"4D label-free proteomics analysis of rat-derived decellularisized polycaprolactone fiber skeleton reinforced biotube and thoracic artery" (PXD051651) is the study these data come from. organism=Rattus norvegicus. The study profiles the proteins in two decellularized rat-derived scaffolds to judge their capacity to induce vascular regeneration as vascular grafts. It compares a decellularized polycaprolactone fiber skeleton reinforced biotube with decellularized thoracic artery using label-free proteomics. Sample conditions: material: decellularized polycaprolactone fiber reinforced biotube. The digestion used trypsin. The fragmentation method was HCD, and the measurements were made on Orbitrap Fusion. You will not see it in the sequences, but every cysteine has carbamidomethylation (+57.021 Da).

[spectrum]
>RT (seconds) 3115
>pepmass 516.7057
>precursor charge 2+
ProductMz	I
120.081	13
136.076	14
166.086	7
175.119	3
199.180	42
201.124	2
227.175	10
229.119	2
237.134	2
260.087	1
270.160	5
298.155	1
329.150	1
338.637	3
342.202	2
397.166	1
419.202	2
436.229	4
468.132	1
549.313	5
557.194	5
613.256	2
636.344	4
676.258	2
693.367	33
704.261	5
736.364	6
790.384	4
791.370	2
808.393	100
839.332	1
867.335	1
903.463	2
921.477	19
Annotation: {"166.086": "y1", "329.150": "y2", "237.134": "b2", "397.166": "b3", "557.194": "b4", "704.261": "b5", "867.335": "b6", "839.332": "a6", "120.081": "imm. F", "136.076": "imm. Y"}
What it could be:
* VHCCFYF | likely, 80%
Neutral mass: 1031.397 Da